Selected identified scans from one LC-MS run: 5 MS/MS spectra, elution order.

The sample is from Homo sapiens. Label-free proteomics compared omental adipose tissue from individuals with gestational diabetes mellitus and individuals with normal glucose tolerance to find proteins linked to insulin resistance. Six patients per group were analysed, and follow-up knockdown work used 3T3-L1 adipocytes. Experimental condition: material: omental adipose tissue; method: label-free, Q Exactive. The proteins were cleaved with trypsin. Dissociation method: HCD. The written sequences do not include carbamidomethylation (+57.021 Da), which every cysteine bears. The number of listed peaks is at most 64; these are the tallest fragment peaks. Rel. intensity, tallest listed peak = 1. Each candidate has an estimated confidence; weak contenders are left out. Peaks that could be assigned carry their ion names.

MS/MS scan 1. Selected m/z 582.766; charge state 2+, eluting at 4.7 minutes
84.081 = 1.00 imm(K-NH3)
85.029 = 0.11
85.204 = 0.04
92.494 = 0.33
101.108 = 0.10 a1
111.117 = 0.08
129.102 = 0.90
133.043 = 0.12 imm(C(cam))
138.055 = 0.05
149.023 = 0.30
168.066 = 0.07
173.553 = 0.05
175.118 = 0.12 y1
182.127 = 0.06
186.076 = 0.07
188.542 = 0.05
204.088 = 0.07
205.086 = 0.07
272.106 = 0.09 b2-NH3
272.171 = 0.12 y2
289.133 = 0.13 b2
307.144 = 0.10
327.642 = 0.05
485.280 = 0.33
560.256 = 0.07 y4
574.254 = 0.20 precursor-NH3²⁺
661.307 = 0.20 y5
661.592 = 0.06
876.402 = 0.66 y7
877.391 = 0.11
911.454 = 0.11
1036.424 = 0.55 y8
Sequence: KCSQTQCPR
Conf.: confident, 99%

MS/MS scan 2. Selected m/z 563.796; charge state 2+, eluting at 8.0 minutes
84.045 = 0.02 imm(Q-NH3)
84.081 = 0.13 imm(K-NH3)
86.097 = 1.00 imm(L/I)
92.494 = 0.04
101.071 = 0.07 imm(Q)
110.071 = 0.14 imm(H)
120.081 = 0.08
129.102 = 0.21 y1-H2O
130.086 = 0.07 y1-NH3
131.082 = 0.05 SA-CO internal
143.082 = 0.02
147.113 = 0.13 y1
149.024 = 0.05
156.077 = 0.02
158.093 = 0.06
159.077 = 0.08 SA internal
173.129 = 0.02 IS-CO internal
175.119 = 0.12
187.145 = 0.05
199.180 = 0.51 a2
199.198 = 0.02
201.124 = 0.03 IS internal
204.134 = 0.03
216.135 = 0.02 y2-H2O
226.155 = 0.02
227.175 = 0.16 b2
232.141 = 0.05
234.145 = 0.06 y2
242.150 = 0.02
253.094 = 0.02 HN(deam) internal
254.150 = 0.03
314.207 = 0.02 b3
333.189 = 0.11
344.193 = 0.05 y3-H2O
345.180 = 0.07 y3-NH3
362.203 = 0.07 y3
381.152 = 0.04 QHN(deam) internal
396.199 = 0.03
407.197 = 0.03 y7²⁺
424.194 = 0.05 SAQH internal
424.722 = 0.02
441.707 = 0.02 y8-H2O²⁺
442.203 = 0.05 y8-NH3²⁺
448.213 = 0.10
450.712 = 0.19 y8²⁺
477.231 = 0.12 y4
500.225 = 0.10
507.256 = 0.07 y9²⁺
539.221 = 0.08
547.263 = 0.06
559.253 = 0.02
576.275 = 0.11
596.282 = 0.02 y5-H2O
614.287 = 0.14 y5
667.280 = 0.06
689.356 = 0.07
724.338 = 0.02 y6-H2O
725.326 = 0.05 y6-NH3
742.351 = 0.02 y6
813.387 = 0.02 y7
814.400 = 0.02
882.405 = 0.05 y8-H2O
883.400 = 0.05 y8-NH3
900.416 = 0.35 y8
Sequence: LISAQHN(deam)QSK
Conf.: confident, 99%

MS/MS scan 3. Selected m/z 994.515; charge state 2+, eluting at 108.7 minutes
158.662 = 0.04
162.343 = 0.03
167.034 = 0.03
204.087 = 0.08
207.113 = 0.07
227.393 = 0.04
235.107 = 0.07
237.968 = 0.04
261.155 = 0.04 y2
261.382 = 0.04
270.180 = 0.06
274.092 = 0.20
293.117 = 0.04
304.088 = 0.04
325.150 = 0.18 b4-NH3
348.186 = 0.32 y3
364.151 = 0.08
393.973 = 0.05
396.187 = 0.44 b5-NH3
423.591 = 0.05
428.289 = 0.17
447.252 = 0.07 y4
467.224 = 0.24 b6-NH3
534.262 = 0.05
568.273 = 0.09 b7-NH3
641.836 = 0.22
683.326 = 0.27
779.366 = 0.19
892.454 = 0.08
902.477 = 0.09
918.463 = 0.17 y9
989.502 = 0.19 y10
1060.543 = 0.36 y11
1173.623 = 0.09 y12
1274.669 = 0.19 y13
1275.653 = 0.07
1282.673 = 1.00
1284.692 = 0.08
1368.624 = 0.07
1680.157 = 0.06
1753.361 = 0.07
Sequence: QAAAAATQTIAASQNAAVSNK via the M+1 peak
Conf.: probable, 90%

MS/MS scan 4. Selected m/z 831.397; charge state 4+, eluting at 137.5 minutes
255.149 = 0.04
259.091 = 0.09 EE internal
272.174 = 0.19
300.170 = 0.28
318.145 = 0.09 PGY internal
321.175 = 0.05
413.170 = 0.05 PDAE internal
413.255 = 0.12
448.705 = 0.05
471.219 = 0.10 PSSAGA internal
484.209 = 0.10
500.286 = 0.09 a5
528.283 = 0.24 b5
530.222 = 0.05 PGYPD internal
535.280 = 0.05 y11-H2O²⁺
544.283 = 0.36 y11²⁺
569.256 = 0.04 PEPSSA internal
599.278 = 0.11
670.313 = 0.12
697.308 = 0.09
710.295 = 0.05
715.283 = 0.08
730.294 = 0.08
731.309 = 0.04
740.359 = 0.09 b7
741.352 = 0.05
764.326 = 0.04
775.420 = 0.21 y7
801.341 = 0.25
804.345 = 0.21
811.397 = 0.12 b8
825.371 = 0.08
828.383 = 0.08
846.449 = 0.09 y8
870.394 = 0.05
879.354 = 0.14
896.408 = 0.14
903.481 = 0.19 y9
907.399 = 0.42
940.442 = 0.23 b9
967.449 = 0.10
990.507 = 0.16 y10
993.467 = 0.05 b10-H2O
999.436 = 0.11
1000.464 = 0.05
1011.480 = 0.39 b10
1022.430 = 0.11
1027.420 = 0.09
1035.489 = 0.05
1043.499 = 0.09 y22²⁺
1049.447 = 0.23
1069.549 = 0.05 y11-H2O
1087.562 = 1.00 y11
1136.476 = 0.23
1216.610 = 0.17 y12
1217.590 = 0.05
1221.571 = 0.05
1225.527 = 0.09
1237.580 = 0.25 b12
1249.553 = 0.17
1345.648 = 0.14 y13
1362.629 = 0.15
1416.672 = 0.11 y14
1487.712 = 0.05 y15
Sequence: PLPGYPDAEAPEPSSAGAQAAEEPSGAGSEELIK
Conf.: probable, 90%

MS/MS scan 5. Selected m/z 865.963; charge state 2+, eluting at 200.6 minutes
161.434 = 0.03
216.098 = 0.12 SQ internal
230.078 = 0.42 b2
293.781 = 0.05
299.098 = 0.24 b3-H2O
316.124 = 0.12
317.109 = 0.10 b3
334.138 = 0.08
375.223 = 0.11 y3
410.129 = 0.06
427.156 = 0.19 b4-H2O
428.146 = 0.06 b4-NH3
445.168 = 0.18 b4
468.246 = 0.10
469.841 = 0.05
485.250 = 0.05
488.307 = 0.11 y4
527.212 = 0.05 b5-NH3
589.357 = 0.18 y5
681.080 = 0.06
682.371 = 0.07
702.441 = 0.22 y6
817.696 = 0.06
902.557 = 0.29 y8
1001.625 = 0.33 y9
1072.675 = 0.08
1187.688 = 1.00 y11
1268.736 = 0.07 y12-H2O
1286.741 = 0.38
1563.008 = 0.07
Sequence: DNSQVN(deam)AVTVLTLLDK
Conf.: confident, 99%